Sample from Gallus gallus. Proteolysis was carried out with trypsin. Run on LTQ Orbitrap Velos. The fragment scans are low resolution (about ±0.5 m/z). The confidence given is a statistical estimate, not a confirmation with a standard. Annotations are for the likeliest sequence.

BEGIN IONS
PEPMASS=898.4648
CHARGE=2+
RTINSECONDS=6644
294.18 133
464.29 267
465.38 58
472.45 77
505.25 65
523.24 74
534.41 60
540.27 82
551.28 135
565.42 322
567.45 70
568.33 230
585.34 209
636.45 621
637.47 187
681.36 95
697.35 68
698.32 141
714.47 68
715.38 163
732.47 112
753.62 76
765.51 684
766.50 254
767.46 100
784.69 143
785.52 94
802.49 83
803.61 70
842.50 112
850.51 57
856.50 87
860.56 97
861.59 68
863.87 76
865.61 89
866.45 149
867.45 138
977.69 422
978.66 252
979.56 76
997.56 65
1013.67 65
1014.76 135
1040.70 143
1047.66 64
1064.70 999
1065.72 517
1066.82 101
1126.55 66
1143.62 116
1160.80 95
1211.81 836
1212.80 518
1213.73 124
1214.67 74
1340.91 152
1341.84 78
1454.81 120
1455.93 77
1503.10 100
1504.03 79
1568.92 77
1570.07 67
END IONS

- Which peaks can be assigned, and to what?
  294.18 (y2 +FK), 464.29 (y4 +GI), 565.42 (y5 +T), 636.45 (y6 +A), 765.51 (y7 +E), 977.69 (y9 +VL), 1064.70 (y10 +S), 1211.81 (y11 +F), 1340.91 (y12 +E), 1454.81 (y13 +N), 1568.92 (y14 +N), 585.34 (b5), 732.47 (b6 +F), 860.56 (y8-H2O), 1047.66 (y10-NH3), 567.45 (b5-H2O), 568.33 (b5-NH3), 714.47 (b6-H2O), 715.38 (b6-NH3), 802.49 (b7-NH3), 1013.67 (b9-H2O), 1143.62 (b10-NH3), 465.38 (y4+i), 637.47 (y6+i), 766.50 (y7+i), 978.66 (y9+i), 1065.72 (y10+i), 1212.80 (y11+i), 1341.84 (y12+i), 1455.93 (y13+i), 1570.07 (y14+i)

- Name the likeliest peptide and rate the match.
  LNNNEFSVLEATGIFK
P(correct): 0.99

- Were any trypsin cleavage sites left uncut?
  It has none.

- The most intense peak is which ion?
  The peak at m/z 1064.70 belongs to y10, i.e. the last 10 residues (SVLEATGIFK), charge 1+.